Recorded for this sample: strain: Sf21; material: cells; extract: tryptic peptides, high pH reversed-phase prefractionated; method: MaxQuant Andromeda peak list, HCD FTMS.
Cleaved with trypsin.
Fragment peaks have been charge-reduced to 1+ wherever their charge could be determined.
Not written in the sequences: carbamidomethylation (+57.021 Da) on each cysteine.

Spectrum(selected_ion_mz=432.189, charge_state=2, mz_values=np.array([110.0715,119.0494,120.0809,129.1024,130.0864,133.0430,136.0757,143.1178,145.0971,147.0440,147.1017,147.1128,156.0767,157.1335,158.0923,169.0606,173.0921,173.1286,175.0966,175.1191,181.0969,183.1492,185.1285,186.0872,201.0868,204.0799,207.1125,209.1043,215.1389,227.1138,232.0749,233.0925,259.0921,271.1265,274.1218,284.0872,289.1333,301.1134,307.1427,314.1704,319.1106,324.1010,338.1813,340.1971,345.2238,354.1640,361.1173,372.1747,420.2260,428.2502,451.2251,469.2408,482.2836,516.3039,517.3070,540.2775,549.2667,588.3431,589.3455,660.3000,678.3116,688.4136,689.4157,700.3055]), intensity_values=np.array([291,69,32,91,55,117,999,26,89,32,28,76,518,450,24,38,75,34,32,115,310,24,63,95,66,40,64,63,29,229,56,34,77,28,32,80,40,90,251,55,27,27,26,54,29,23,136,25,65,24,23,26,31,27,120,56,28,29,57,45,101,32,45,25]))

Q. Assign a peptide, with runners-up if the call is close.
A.
1) YCAEIAH - 99%

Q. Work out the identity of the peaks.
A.
ion	m/z
imm Y	136.0757
y1	156.0767
imm H	110.0715
y2	227.1138
CAE internal	361.1173
imm C(cam)	133.0430
y2-H2O	209.1043
y5	540.2775
AEI internal	314.1704
y3	340.1971
b2	324.1010
y4	469.2408
y6	700.3055
y4-H2O	451.2251

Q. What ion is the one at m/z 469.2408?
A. The peak at m/z 469.2408 is the ion y4, which here means the last 4 residues (EIAH), charge 1+.

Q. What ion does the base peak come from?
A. Peak m/z 136.0757 -> imm Y: the immonium ion of tyrosine.

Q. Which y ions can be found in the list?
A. y1, y2, y3, y4, y5 and y6.

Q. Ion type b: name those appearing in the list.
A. b2.